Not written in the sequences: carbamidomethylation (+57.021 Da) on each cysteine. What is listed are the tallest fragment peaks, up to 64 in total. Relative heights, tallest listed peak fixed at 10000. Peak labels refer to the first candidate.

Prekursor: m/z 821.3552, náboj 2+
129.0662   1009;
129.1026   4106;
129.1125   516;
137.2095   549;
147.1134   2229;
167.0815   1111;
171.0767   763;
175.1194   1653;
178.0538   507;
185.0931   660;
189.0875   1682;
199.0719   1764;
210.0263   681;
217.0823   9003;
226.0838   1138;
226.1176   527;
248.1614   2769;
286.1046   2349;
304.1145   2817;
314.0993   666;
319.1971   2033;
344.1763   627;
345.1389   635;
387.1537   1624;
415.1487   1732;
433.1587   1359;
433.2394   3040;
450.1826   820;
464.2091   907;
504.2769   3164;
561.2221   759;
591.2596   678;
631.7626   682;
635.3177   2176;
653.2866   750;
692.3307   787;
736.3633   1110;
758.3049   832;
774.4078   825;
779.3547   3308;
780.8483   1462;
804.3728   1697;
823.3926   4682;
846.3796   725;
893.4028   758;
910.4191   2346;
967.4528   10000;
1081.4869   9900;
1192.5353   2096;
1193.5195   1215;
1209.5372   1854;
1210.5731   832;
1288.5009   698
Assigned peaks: {"y1": 147.1134, "y2": 248.1614, "y3": 319.1971, "y4": 433.2394, "y5": 504.2769, "y6": 635.3177, "y7": 736.3633, "y8": 823.3926, "y9": 910.4191, "y10": 967.4528, "y11": 1081.4869, "y12": 1209.5372, "b2": 217.0823, "b3": 304.1145, "b4": 433.1587, "b5": 561.2221, "y1-H2O": 129.1026, "y9-NH3": 893.4028, "y12-NH3": 1192.5353, "b2-H2O": 199.0719, "b3-H2O": 286.1046, "b4-H2O": 415.1487, "a2": 189.0875, "int. SEQ": 345.1389}
Putative IDs:
* TDSEQNGSSTMANATK - 0.99
Modifications: none; Elemental formula: C62H104N20O30S; Mass error: +0.6 ppm; From protein: Antiviral helicase SKI2 (SKI2, P35207); Position in protein: 169-184; Organism: Saccharomyces cerevisiae; Precursor neutral mass: 1640.696 Da

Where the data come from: Species in the dataset: Chlamydomonas reinhardtii and Saccharomyces cerevisiae. Recorded for this sample: material: cell lysate; medium: full medium with 2% glucose; extract: GFP-Trap co-immunoprecipitation, on-bead tryptic digest. Peptides were generated by digestion with trypsin. Run on Q Exactive HF. Note that fragments of known charge are reported as if singly charged.